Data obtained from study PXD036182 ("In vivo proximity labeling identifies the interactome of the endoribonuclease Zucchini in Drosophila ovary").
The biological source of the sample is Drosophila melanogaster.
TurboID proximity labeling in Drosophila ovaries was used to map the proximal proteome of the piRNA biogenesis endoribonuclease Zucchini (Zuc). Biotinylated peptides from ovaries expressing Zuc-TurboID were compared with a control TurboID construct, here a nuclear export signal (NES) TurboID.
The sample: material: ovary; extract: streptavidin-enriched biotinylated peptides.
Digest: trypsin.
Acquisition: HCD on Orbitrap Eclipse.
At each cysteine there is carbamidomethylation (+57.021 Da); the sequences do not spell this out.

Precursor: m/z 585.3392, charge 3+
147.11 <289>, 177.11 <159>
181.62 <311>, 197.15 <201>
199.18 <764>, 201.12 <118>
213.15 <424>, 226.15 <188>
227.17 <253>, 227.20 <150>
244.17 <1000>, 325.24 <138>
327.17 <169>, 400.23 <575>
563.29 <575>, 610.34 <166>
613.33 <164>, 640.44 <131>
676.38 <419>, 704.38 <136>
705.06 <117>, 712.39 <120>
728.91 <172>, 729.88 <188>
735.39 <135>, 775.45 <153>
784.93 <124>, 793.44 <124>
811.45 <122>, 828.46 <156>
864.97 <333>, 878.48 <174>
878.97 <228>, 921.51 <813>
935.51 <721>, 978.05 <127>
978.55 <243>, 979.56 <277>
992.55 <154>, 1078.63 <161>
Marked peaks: 400.23 [y4], 563.29 [y5], 676.38 [y6], 775.45 [y7], 979.56 [b9], 1078.63 [b10], 735.39 [b7-18]
Best hit: IPMPNLSLIVLYGPAR
Conf.: 90%
Modified residues: none; Calculated monoisotopic mass: 1752.9960 Da; Error: -0.2 ppm; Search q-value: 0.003